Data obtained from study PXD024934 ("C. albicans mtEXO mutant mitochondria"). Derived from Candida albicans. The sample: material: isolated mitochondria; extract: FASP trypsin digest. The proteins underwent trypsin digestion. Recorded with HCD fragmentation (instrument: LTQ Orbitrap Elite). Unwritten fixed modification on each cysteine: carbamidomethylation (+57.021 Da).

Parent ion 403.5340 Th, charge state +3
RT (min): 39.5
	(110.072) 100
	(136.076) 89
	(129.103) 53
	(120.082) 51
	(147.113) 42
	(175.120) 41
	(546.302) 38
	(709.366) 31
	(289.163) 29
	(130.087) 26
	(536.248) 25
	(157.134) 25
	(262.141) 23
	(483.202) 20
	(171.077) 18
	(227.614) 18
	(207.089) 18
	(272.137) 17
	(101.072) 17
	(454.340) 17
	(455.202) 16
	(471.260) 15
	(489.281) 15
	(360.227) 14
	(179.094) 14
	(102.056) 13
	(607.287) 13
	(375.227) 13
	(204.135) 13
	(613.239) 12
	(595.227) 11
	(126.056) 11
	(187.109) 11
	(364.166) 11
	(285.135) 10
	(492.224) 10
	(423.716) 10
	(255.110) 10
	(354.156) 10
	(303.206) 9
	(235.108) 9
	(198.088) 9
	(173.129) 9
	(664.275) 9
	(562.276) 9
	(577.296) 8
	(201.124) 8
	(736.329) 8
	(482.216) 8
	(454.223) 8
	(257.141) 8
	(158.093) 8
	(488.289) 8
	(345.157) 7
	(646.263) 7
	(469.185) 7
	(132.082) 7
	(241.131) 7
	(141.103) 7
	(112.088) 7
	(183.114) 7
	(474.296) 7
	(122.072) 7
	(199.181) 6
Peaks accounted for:
175.120	y1 +R
289.163	y2 +N
489.281	y4 +SL
546.302	y5 +G
709.366	y6 +Y
423.716	y7^2 +H
158.093	y1-NH3
272.137	y2-NH3
198.088	b2-H2O
345.157	b3-H2O
482.216	b4-H2O
483.202	b4-NH3
646.263	b5-NH3
101.072	a1
173.129	internal-SL-CO
183.114	internal-SL-H2O
201.124	internal-SL
235.108	internal-SF
257.141	internal-FH-CO
285.135	internal-FH
110.072	imm(H)
112.088	imm(R-NH3)
120.082	imm(F)
136.076	imm(Y)
Putative peptide: QSFHYGSLNR, almost certain, 99%
Chemical formula: C53H77N17O16
Monoisotopic mass: 1207.5734 Da
Mass error: +5.6 ppm
Share of listed intensity explained: 49%
Cleavages seen: 6 of 9
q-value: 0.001
Taxon: Candida albicans
Residues whose order the peaks leave open: Q1-F3, S7-L8